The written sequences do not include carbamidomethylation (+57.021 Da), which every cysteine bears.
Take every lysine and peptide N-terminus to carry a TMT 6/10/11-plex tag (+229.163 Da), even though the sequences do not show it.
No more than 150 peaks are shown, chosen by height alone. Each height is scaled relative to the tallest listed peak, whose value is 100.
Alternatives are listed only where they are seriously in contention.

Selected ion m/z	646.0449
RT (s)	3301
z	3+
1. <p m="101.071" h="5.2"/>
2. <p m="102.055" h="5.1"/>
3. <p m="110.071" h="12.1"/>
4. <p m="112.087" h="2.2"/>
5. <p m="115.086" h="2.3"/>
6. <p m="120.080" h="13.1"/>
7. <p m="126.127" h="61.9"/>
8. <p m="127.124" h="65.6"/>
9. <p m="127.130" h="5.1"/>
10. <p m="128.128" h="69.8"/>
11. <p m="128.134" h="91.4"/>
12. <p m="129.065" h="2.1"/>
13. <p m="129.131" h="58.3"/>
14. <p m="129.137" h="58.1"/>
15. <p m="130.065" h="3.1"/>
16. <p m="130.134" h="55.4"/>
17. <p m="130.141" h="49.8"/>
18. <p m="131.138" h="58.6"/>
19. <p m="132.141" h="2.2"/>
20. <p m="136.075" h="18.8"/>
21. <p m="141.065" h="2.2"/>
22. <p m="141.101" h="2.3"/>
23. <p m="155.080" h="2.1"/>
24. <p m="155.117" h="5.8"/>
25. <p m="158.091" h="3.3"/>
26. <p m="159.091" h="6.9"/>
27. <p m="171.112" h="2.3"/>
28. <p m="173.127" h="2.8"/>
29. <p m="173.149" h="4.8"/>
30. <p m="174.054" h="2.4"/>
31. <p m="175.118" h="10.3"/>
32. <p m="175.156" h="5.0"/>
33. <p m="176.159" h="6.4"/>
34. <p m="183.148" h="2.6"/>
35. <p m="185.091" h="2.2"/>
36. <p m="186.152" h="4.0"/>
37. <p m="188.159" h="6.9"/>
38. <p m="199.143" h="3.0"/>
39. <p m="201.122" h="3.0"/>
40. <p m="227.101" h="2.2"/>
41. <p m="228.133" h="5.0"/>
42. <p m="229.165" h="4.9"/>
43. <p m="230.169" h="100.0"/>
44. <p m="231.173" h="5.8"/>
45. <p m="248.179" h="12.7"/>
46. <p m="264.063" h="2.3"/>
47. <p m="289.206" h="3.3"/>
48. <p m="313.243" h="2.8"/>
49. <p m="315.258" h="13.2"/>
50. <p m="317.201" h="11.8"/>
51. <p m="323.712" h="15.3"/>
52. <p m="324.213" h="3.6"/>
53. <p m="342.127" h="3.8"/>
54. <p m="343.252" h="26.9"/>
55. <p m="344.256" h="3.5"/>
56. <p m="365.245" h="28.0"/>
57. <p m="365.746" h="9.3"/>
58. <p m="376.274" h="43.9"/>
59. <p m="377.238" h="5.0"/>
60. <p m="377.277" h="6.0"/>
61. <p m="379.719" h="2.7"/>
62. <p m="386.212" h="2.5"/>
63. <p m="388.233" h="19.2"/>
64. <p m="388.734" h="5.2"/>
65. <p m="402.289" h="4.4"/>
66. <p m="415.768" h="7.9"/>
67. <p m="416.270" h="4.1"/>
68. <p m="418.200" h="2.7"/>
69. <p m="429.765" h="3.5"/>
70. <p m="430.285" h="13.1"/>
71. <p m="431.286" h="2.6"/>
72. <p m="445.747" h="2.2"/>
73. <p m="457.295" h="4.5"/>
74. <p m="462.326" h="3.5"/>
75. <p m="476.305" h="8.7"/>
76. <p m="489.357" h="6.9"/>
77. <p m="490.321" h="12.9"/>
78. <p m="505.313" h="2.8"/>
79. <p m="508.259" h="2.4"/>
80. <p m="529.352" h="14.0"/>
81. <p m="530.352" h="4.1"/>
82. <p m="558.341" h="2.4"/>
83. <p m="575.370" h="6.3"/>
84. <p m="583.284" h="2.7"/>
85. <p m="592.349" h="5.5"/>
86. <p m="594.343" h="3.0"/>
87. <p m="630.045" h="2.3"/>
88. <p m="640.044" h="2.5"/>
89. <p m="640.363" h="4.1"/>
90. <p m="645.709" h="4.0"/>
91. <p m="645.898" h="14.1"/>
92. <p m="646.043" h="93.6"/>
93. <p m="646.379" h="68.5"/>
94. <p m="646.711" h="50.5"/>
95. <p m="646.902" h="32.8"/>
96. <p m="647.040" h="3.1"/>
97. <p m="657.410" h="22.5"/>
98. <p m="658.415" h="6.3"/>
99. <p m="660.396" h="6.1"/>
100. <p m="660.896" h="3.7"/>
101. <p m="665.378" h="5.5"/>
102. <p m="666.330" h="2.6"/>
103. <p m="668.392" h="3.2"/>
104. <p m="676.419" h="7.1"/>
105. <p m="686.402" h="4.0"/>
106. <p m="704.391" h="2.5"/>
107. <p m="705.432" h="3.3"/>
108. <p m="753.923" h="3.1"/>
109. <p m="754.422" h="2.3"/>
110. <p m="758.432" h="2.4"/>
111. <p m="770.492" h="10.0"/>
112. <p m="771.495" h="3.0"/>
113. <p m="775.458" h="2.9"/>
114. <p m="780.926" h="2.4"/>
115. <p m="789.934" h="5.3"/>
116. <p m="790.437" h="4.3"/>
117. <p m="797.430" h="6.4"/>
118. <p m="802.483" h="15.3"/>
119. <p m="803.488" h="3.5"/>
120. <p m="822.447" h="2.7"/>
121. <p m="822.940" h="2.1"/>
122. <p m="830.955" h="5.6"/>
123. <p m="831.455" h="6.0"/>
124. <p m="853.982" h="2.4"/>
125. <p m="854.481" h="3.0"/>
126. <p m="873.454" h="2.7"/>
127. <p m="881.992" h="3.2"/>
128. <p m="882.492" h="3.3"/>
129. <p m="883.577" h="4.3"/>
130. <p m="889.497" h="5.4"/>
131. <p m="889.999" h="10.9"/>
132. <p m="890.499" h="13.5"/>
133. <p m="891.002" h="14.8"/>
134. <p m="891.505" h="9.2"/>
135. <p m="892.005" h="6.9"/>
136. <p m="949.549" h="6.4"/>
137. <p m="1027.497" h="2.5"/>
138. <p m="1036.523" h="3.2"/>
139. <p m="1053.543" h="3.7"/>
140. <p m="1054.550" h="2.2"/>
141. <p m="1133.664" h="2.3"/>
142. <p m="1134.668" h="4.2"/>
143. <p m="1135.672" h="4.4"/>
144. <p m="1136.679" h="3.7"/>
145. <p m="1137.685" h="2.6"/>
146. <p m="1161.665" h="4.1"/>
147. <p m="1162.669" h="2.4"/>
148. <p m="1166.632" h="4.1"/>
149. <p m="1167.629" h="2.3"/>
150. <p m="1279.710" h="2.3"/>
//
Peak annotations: 376.274 -> y(1); 323.712 -> y(3)++; 775.458 -> y(4); 388.233 -> y(4)++; 445.747 -> y(5)++; 1053.543 -> y(6); 1166.632 -> y(7); 1279.710 -> y(8); 640.363 -> y(8)++; 704.391 -> y(9)++; 753.923 -> y(10)++; 317.201 -> b(1); 430.285 -> b(2); 529.352 -> b(3); 657.410 -> b(4); 770.492 -> b(5); 883.577 -> b(6); 1161.665 -> b(8); 780.926 -> b(11)++; 758.432 -> y(4)-NH3; 379.719 -> y(4)-NH3++; 873.454 -> y(5)-NH3; 1036.523 -> y(6)-NH3; 289.206 -> a(1); 402.289 -> a(2); 1133.664 -> a(8); 640.044 -> prec-H2O+++; 646.043 -> prec+++; 101.071 -> imm(Q); 102.055 -> imm(E); 112.087 -> imm(R-NH3); 136.075 -> imm(Y); 230.169 -> tag ion; 126.127 -> reporter ion; 127.124 -> reporter ion; 127.130 -> reporter ion; 128.128 -> reporter ion; 128.134 -> reporter ion; 129.131 -> reporter ion; 129.137 -> reporter ion; 130.134 -> reporter ion; 130.141 -> reporter ion; 131.138 -> reporter ion; 132.141 -> reporter ion M+1; 231.173 -> tag ion M+1; 324.213 -> y(3)++ M+1; 377.277 -> y(1) M+1; 388.734 -> y(4)++ M+1; 431.286 -> b(2) M+1; 530.352 -> b(3) M+1; 646.379 -> prec+++ M+1; 646.711 -> prec+++ M+2; 647.040 -> prec+++ M+3; 658.415 -> b(4) M+1; 754.422 -> y(10)++ M+1; 771.495 -> b(5) M+1; 1054.550 -> y(6) M+1; 1162.669 -> b(8) M+1; 1167.629 -> y(7) M+1
Rank 1: SIVQIIYDENRK - 50%; SLVQIIYDENRK - 50%
Leucine and isoleucine cannot be told apart here.

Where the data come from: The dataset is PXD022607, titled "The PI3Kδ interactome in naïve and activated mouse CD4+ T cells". Species of origin: Mus musculus. The sample: material: CD4+ T cell blasts; extract: streptavidin affinity purification; mixed: p110δ-AviTag vs control pull-down, unstimulated vs TCR-stimulated. Cleaved with trypsin. Setup: Q Exactive Plus, HCD.